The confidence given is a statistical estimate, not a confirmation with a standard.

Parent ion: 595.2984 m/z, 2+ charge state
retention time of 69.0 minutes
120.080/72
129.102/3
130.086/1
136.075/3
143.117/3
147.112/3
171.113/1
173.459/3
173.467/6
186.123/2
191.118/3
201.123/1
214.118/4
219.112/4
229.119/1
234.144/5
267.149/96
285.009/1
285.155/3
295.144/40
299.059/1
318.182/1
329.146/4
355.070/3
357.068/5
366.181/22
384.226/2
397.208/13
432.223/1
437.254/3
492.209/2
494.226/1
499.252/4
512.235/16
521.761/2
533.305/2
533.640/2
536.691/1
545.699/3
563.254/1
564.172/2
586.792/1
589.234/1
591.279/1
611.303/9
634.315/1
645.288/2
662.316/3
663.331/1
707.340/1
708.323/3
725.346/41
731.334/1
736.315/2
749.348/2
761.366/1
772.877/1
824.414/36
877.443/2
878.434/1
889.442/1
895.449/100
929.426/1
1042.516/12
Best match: FFAVNVDYSK
Match probability: 99%
Molecular formula: C57H80N12O16
Calculated monoisotopic mass: 1188.5815 Da
Cleavages seen: 9 of 9
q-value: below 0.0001
Order not shown by the fragments: none
What each peak is: {"895.449": "y8+", "267.149": "a2+", "120.080": "immonium F", "725.346": "y6+", "295.144": "b2+", "824.414": "y7+", "366.181": "b3+", "512.235": "y4+", "397.208": "y3+", "1042.516": "y9+", "611.303": "y5+", "234.144": "y2+", "214.118": "internal VN", "329.146": "internal NVD", "219.112": "internal FA", "143.117": "internal AV-CO", "191.118": "internal FA-CO", "708.323": "y6-NH3+", "129.102": "y1-H2O+", "147.112": "y1+", "285.155": "internal AVN", "136.075": "immonium Y", "492.209": "internal NVDY", "877.443": "y8-H2O+", "521.761": "y9++", "186.123": "internal VN-CO", "384.226": "internal AVNV", "171.113": "internal AV", "707.340": "y6-H2O+", "130.086": "y1-NH3+", "432.223": "internal FAVN", "494.226": "y4-H2O+", "318.182": "internal FAV"}

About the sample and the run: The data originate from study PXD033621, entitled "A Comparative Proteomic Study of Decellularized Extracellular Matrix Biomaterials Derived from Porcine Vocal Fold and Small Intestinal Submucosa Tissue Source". Sample: Sus scrofa. Digestion enzyme: trypsin. Run on Orbitrap Fusion.